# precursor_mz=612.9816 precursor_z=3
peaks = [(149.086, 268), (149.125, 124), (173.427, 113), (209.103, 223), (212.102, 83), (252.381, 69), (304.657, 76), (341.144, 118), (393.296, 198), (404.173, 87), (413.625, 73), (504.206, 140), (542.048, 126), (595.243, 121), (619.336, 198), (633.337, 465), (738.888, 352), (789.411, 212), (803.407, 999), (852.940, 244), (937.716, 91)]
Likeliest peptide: AVRGNDGRPTQLPNEVN (confidence 0.90)
Theoretical neutral mass: 1835.9238 Da
Precursor error: -0.5 ppm
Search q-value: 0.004
Residues the ladder does not order: A1-L12, P13-N14
Ion assignments:
- b12++, 633.34
- b14++, 738.89
- b15++, 803.41
- b16++, 852.94
- internal PN, 212.10
- internal PNE, 341.14

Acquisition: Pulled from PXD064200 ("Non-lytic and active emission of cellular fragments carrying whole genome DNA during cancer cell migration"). The sample comes from Mus musculus. The study characterises large non-lytic cellular fragments, termed motile vesicles (MoVes), released by migrating cancer cells, and asks whether they carry genomic DNA and distinct proteins. Vesicle proteins isolated from the conditioned medium of mouse 4T1 breast cancer cells were profiled by LC-MS/MS. Only one run is deposited here, so no comparisons are supported. The digesting enzyme was trypsin. Spectra were acquired on Orbitrap Fusion.